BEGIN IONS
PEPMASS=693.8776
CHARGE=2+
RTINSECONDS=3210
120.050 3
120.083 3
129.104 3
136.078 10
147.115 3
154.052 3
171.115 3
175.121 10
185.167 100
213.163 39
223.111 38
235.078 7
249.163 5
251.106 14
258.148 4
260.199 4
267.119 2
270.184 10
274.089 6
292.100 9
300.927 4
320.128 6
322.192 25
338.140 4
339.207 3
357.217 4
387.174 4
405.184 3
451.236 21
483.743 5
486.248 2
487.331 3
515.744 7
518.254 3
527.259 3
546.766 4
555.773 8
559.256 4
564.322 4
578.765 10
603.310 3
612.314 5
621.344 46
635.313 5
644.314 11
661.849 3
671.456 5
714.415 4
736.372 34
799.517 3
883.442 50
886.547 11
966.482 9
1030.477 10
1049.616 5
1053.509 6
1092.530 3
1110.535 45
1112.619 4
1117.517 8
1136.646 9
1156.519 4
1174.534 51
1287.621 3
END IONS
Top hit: SYSYSQALNILK
Certainty: 99%
Chemical formula: C63H99N15O20
Calculated monoisotopic mass: 1385.7191 Da
Error: +15.5 ppm
Share of listed intensity explained: 22%
Bonds covered: 8 of 11
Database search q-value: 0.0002
Taxon: Carnobacterium maltaromaticum
Order not fixed by the main ion series: S1-Y2, A7-L8, N9-I10
Fragment annotation: 129.104 (y1-H2O+); 136.078 (imm Y); 147.115 (y1+); 223.111 (a2+); 251.106 (b2+); 260.199 (y2+); 320.128 (b3-H2O+); 338.140 (b3+); 487.331 (y4+); 671.456 (y6+); 799.517 (y7+); 886.547 (y8+); 1049.616 (y9+); 1110.535 (b10-NH3+); 1136.646 (y10+)
Further peaks fit a co-eluting peptide: VLGSM(+15.99)FDGIEFR (2+), giving 175.121 (y1+); 213.163 (b2+); 270.184 (b3+); 322.192 (y2+); 357.217 (b4+); 451.236 (y3+); 564.322 (y4+); 621.344 (y5+); 736.372 (y6+); 883.442 (y7+); 1030.477 (y8+); 1117.517 (y9+); 1174.534 (y10+); 1287.621 (y11+)

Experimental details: The sample: material: bacterial cells; medium: meat simulation medium; time: exponential growth phase. Cleavage enzyme: trypsin. The spectra come from Q Exactive HF-X, and fragmentation was by HCD.